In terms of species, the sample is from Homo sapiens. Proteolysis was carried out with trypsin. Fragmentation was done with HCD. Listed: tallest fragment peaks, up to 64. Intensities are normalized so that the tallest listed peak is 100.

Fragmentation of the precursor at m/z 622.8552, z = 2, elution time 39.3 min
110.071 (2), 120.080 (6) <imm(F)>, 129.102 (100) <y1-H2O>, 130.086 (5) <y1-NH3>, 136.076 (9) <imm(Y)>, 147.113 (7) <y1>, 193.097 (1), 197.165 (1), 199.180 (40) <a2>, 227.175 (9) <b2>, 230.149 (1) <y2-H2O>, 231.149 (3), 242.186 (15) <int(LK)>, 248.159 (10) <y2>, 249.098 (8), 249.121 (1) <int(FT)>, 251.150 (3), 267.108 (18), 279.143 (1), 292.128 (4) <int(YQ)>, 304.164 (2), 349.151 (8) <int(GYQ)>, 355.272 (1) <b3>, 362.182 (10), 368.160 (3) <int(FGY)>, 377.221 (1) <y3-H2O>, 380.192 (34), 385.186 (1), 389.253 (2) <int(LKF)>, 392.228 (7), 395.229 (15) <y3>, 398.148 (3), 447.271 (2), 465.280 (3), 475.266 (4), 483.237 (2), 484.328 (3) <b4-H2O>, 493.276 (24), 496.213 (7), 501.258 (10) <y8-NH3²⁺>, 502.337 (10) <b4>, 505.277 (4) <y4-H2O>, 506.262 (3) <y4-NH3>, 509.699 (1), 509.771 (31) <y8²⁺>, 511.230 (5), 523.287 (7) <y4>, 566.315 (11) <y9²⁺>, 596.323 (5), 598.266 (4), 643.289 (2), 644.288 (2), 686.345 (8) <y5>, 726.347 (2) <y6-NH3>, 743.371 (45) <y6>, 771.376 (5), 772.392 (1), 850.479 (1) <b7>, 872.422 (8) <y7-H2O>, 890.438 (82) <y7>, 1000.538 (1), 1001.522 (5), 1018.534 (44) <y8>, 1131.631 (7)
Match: ILKFGYQFTK (99%)
Monoisotopic mass: 1243.6965 Da; Precursor mass error: -0.5 ppm; Cleavages seen: 9 of 9; Protein: Tropomodulin-2 (TMOD2, Q9NZR1); Species: Homo sapiens; Neutral mass: 1243.696 Da; Residues the ladder does not order: none